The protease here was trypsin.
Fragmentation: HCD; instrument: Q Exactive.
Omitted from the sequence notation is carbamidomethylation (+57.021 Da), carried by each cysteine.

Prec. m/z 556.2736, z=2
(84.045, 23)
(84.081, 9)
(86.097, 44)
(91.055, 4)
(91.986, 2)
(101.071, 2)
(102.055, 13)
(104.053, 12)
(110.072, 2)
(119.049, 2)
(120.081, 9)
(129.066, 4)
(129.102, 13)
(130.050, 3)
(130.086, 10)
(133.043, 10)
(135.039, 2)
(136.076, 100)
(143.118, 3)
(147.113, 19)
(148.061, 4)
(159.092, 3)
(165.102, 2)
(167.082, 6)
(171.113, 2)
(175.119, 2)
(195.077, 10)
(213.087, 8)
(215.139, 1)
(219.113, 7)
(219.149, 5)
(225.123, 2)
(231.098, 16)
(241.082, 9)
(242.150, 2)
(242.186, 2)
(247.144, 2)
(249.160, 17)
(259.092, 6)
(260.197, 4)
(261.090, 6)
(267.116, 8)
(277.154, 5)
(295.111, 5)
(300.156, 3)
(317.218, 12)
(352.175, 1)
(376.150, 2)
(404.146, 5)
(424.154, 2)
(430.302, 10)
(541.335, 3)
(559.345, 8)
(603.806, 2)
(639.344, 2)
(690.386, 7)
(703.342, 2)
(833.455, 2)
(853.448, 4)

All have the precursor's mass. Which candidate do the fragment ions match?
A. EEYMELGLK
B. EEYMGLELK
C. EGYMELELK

A, EEYMELGLK. Matched fragment ions of the b and y series: 8 for A, 6 for B and 2 for C.

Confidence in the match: almost certain
Interpreted peaks: 84.045 imm. E-18, 84.081 imm. K-17, 86.097 imm. L/I, 102.055 a1, 104.053 imm. M, 129.102 y1-18, 130.086 y1-17, 136.076 imm. Y, 143.118 int LG-28, 147.113 y1, 171.113 int LG, 231.098 a2, 241.082 b2-18, 242.186 y2-18, 259.092 b2, 260.197 y2, 261.090 int ME, 267.116 int YM-28, 295.111 int YM, 300.156 int ELG, 317.218 y3, 404.146 b3-18, 424.154 int EYM, 430.302 y4, 541.335 y5-18, 559.345 y5, 690.386 y6, 853.448 y7